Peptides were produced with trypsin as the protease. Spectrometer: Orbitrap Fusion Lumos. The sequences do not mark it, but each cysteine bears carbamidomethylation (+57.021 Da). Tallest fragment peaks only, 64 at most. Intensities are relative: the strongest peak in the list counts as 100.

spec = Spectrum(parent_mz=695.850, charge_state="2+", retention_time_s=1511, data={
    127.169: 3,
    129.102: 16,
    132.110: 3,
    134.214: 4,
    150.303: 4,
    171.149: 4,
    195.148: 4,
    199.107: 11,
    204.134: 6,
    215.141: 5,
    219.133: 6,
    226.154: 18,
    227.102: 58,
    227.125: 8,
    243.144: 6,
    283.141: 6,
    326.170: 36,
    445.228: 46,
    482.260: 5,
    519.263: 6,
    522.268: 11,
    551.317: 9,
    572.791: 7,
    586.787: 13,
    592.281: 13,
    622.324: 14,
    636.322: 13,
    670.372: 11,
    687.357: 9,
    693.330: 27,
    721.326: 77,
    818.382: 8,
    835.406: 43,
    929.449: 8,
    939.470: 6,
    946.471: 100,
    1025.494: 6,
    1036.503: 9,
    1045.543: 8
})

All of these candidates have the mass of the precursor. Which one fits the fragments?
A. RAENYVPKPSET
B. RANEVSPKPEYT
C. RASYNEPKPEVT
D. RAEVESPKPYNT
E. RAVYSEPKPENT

Answer: C
Number of matched b and y ions: 1 for A, 1 for B, 10 for C, 2 for D and 1 for E.

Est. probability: 99%
Fragment matches:
946.471,b8+
721.326,b6+
227.102,internal-EP
445.228,y4+
326.170,internal-PEV
693.330,a6+
226.154,internal-PK
592.281,b5+
586.787,b10++
636.322,b11++
670.372,y6+
522.268,b9++
199.107,internal-EP-CO
551.317,internal-PKPEV
929.449,b8-NH3+
818.382,b7+
219.133,y2+